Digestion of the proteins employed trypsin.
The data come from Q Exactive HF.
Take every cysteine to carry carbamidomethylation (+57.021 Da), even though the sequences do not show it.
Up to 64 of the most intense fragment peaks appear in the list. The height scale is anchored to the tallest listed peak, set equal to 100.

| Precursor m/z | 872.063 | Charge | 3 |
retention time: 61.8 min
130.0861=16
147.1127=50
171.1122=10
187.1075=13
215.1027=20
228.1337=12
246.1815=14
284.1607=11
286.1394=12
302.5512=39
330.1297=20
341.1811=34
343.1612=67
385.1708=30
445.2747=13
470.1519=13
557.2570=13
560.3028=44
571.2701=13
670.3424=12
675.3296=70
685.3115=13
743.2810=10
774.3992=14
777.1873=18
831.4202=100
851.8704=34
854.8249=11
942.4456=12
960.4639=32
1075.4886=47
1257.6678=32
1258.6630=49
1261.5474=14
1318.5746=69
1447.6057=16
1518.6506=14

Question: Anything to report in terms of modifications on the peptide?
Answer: No.

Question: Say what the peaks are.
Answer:
y1 +K: 147.1127
y2 +V: 246.1815
y4 +QA: 445.2747
y5 +D: 560.3028
y6 +D: 675.3296
y7 +V: 774.3992
y8 +G: 831.4202
y9 +E: 960.4639
y10 +D: 1075.4886
y12 +GE: 1261.5474
y13 +G: 1318.5746
y14 +E: 1447.6057
y15 +A: 1518.6506
y17++ +PS: 851.8704
b3 +GAV: 228.1337
b4 +D: 343.1612
b6 +VD: 557.2570
b7 +I: 670.3424
y1-NH3: 130.0861
y9-H2O: 942.4456
internal-AV: 171.1122
internal-VD-CO: 187.1075
internal-VD: 215.1027
internal-AVD: 286.1394
internal-DVD: 330.1297
internal-PSAE: 385.1708

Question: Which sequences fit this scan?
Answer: GAVDVDIGANPSAEGGEDEGVDDQAVK
Estimated probability: 99%
Could also be: none

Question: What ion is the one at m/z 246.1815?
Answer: The ion y2 accounts for m/z 246.1815: the last 2 residues (VK), charge 1+.

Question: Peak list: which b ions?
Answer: b3, b4, b6 and b7.